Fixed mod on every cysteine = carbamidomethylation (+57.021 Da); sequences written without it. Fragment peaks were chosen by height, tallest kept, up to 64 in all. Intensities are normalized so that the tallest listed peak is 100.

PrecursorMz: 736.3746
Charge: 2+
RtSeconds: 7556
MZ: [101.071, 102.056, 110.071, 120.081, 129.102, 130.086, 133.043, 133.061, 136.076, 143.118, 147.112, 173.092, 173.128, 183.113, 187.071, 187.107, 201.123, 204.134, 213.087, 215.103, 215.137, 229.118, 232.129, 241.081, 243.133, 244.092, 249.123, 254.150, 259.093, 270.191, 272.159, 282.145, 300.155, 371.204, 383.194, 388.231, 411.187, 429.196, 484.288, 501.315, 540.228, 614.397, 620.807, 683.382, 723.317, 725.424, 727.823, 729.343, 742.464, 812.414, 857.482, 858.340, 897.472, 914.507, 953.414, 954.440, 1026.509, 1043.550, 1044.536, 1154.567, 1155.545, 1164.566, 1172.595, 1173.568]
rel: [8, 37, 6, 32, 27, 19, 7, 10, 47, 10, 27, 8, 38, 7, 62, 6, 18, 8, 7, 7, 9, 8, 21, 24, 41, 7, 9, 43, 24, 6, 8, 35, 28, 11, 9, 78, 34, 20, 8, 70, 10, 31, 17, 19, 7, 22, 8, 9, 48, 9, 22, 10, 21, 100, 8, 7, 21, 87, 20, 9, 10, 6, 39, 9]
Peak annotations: 133.061 is y1, 232.129 is y2, 388.231 is y3, 501.315 is y4, 614.397 is y5, 742.464 is y6, 857.482 is y7, 914.507 is y8, 1043.550 is y9, 1172.595 is y10, 187.071 is b2, 300.155 is b3, 429.196 is b4, 858.340 is b8, 620.807 is b11^2, 215.103 is y2-NH3, 371.204 is y3-NH3, 484.288 is y4-NH3, 725.424 is y6-NH3, 897.472 is y8-NH3, 1026.509 is y9-NH3, 1154.567 is y10-H2O, 282.145 is b3-H2O, 411.187 is b4-H2O, 540.228 is b5-H2O, 953.414 is b9-H2O, 102.056 is a1, 272.159 is a3, 215.137 is int(LE-CO), 241.081 is int(EE-H2O), 243.133 is int(LE), 244.092 is int(DQ), 259.093 is int(EE), 270.191 is int(LR), 101.071 is Imm-Q
Proposed peptide: EGLEEGDQILRVN, probability 99%
Monoisotopic mass: 1470.7314 Da | Precursor mass error: +2.2 ppm | Cleavages seen: 11 of 12 | From protein: Tight junction protein 1 (TJP1, Q07157) | Species: Homo sapiens | Measured neutral mass: 1470.735 Da

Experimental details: The sample is from Homo sapiens. Experimental condition: material: colorectal tissue, microdissected cells (FFPE); clinical group: cancer. Dissociation method: HCD.